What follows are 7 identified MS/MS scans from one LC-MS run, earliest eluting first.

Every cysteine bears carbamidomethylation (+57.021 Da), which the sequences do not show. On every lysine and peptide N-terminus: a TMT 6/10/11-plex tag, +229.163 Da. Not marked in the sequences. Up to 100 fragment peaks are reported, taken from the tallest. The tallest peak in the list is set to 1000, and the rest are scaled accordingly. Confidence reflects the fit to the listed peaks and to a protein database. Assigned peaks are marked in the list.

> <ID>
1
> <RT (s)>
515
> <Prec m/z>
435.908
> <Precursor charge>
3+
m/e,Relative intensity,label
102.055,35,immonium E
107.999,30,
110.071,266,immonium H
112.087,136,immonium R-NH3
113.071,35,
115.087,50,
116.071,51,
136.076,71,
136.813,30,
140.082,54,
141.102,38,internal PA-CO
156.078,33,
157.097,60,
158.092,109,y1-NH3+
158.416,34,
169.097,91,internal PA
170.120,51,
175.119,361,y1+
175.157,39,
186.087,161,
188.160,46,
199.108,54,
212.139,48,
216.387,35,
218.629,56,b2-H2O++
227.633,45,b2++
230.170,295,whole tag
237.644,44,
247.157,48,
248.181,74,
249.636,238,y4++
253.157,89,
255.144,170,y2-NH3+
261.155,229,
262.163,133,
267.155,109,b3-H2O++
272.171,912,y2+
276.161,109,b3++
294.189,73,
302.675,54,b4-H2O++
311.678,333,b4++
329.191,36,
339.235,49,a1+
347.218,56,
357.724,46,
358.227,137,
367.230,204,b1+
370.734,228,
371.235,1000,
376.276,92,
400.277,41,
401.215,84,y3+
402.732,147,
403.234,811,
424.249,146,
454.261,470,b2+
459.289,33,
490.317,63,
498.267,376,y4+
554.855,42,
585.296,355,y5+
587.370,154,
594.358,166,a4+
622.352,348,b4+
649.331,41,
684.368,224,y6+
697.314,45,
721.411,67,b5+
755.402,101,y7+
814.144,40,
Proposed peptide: HSPAVSPEPR
Assignment confidence: 99%
Calculated monoisotopic mass: 1304.7040 Da

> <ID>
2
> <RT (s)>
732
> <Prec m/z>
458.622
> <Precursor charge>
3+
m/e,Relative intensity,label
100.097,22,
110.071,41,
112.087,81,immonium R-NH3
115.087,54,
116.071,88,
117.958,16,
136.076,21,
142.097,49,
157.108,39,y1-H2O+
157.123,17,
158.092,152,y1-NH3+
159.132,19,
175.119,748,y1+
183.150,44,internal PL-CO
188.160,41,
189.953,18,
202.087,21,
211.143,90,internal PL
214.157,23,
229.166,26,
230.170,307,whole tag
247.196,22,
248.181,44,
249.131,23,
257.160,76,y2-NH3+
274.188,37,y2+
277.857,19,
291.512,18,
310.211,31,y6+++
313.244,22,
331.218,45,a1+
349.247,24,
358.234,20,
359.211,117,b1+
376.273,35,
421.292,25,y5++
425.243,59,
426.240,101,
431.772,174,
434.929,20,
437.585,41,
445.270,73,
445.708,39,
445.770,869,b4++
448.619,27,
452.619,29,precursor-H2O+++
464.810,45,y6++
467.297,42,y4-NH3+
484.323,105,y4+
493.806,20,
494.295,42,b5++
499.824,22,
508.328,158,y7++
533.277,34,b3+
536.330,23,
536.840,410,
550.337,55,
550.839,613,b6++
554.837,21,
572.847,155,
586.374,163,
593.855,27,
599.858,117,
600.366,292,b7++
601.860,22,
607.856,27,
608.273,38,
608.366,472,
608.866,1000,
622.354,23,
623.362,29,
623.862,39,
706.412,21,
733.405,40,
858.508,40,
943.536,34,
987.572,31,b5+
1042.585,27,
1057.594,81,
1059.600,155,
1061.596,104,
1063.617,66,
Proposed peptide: ESSKPLVR
Assignment confidence: 99%
Calculated monoisotopic mass: 1372.8444 Da

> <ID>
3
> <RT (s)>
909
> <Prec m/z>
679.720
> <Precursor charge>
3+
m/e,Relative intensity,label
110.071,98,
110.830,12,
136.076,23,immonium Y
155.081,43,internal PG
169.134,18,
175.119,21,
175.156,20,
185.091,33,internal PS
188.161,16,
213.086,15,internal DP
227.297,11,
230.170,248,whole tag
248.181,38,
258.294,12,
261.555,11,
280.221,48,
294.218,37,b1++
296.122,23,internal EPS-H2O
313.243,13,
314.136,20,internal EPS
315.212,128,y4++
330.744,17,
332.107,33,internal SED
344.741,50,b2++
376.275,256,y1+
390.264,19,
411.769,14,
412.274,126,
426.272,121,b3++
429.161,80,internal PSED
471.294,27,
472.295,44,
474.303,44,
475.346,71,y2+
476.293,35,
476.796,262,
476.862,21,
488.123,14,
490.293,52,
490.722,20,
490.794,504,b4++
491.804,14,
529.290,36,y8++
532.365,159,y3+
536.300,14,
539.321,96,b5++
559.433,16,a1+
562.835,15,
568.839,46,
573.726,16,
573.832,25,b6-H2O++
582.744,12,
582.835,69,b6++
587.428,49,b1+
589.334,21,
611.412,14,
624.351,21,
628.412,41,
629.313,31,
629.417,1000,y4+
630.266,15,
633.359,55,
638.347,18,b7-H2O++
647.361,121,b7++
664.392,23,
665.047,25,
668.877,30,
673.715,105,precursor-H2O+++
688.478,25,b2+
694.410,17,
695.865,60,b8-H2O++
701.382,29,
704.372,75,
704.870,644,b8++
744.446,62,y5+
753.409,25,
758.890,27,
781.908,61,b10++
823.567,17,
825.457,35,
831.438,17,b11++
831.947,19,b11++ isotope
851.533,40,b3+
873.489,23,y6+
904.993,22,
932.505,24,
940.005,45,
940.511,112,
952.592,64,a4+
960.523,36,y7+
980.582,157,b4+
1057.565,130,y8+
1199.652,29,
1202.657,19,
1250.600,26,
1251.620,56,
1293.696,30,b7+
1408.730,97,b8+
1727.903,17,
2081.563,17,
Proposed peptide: KTYEPSEDPGVK
Assignment confidence: 99%
Calculated monoisotopic mass: 2036.1399 Da

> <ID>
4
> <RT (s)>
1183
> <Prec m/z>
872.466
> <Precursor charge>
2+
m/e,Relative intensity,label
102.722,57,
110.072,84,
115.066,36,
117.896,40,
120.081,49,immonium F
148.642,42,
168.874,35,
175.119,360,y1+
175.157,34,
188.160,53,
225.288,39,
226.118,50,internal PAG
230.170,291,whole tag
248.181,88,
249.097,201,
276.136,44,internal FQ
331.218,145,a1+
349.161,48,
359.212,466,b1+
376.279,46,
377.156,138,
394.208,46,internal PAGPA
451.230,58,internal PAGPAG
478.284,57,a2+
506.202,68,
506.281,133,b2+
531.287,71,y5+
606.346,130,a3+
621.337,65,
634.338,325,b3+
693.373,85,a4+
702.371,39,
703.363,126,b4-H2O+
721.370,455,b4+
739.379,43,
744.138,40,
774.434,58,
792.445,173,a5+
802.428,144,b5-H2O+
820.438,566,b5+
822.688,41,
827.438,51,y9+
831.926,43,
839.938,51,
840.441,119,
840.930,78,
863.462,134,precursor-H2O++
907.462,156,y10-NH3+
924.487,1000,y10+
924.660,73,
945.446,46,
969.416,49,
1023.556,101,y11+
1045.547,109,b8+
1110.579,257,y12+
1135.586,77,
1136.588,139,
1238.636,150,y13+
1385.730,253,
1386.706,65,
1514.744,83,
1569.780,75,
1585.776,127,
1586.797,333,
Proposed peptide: EFQSVPAGPAGAVER
Assignment confidence: 99%
Calculated monoisotopic mass: 1742.9154 Da

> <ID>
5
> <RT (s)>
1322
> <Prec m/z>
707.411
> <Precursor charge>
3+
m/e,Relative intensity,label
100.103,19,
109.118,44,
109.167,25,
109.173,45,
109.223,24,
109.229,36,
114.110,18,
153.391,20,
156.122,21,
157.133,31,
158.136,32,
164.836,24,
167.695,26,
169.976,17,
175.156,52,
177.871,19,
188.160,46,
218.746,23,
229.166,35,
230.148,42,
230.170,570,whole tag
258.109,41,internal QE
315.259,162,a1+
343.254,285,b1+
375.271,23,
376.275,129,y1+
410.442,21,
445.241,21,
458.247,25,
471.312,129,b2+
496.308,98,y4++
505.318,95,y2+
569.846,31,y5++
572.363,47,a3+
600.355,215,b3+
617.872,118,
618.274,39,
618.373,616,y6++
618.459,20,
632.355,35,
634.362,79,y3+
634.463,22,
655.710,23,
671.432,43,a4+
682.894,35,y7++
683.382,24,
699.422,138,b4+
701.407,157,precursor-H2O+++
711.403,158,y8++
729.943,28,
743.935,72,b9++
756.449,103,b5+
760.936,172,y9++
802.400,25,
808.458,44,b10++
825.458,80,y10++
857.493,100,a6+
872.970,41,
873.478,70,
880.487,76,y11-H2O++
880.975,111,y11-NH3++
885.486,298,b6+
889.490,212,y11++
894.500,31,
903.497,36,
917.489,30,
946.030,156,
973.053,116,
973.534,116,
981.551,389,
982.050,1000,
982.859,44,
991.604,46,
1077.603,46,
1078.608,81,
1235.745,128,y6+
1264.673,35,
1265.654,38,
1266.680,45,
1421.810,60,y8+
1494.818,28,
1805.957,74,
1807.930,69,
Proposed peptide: IQEVGEPFKEEK
Assignment confidence: 99%
Calculated monoisotopic mass: 2119.2134 Da

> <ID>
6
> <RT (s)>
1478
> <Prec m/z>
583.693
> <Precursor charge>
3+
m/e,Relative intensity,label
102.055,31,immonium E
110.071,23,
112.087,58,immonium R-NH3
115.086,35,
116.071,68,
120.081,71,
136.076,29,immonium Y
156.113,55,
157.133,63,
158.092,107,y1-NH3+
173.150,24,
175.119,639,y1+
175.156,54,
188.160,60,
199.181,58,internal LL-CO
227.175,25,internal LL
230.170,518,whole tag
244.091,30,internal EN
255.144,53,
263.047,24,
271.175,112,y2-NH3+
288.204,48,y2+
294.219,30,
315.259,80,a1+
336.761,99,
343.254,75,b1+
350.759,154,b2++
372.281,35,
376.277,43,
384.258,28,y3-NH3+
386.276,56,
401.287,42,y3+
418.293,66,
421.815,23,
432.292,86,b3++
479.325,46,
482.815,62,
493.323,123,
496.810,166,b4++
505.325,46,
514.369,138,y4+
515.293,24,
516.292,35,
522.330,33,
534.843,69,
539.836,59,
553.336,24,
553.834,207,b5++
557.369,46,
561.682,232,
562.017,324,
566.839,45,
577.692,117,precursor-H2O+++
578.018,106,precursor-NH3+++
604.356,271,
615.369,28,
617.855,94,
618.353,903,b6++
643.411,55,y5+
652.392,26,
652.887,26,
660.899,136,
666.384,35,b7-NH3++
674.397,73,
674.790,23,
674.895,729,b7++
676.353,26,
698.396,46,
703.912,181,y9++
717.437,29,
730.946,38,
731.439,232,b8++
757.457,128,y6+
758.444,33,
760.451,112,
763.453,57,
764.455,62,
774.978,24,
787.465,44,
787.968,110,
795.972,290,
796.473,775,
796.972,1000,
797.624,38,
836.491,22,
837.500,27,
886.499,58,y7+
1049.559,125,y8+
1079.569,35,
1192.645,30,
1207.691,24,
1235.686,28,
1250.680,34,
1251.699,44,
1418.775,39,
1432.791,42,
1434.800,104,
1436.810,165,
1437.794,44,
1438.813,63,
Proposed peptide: LKYENELLLR
Assignment confidence: 99%
Calculated monoisotopic mass: 1748.0602 Da

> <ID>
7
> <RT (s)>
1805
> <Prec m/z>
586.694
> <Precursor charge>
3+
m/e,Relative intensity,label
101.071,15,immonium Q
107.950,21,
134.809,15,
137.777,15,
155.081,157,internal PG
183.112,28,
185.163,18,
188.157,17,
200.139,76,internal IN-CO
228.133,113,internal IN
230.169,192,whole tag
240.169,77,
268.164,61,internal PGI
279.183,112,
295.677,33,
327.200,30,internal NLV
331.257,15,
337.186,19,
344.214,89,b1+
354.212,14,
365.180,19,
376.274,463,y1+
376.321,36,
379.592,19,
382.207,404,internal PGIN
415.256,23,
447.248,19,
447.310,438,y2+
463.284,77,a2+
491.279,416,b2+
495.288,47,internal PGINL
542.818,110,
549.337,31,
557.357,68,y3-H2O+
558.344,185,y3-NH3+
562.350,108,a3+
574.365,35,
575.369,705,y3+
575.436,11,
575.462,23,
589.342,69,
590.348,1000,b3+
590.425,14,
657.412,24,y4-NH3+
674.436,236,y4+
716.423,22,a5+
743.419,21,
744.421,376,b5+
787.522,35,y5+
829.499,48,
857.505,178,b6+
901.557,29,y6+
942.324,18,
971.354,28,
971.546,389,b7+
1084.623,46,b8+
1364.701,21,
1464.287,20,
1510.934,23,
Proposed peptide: NFVPGINLVQAK
Assignment confidence: 99%
Calculated monoisotopic mass: 1757.0605 Da

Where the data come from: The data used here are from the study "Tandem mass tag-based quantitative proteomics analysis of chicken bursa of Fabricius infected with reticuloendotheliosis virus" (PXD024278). The sample analysed here came from Gallus gallus. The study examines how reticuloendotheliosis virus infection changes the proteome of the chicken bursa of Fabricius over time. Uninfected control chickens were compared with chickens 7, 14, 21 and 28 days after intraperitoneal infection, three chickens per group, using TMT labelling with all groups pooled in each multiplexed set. Bursa ground in liquid nitrogen, TCA/acetone precipitation, SDS lysis, trypsin digestion, TMT labelling and pooling, high-pH reversed-phase fractionation into 6 fractions; nanoLC (EASY-nLC 1000) Q Exactive Plus DDA. Experimental condition: strain: specific-pathogen-free chicken; material: bursa of Fabricius; fraction: 8. The peptides result from digestion with trypsin. Measured on Q Exactive Plus (HCD).